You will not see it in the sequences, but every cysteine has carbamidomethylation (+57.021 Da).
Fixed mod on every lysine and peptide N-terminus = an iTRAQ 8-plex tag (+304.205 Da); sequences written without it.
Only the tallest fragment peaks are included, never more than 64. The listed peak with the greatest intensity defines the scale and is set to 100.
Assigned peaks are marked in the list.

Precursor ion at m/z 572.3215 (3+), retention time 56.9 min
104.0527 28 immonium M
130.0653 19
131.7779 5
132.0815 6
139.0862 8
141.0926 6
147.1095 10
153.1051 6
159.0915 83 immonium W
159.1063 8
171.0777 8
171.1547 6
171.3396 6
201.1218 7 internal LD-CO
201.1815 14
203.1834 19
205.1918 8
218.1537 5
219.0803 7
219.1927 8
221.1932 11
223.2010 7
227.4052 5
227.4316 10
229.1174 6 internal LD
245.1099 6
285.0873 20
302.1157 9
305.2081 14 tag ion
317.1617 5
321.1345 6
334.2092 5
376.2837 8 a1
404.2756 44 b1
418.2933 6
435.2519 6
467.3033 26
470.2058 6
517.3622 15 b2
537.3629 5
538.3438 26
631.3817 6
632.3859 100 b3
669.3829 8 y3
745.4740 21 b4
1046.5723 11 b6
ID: VLDLWDM(+15.99)AK - 0.85
Elemental formula: C64[13C]14H127N17[15N]2O21S
Calculated monoisotopic mass: 1713.9585 Da
Error: -9.2 ppm
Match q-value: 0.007
Precursor neutral mass: 1713.943 Da
Residues the ladder does not order: W5-D6, M7-K9

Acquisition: Sample from Capra hircus. The peptides result from digestion with trypsin. Tandem mass spectra were obtained on Q Exactive HF.